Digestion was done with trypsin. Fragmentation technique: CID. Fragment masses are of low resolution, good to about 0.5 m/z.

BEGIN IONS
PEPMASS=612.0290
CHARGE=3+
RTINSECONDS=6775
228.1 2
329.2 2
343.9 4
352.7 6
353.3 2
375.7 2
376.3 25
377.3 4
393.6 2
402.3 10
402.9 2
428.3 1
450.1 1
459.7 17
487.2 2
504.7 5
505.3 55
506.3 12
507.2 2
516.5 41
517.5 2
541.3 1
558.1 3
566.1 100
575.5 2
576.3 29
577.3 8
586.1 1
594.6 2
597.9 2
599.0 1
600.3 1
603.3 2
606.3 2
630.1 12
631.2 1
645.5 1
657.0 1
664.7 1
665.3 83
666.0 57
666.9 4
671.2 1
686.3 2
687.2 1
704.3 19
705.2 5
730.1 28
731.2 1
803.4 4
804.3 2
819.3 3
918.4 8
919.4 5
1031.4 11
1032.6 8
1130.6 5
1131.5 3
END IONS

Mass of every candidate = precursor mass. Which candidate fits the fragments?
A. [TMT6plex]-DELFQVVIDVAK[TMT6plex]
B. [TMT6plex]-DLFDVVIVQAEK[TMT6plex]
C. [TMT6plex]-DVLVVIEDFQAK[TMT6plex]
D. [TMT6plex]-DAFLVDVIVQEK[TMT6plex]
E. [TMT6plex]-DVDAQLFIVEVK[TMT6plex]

[TMT6plex]-DLFDVVIVQAEK[TMT6plex], labeled B.

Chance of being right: 99%
Explained peaks: y1 = 376.3, y2 = 505.3, y3 = 576.3, y4 = 704.3, y4(2+) = 352.7, y5 = 803.4, y5(2+) = 402.3, b5 = 819.3, b6 = 918.4, b6(2+) = 459.7, b7 = 1031.4, b7(2+) = 516.5, b8 = 1130.6, b8(2+) = 566.1, b9(2+) = 630.1, b10(2+) = 665.3, b11(2+) = 730.1, y2-H2O = 487.2, y4-H2O = 686.3, y1 iso1 = 377.3, y2 iso1 = 506.3, y4 iso1 = 705.2, y5 iso1 = 804.3, b6 iso1 = 919.4, b7 iso1 = 1032.6, b8 iso1 = 1131.5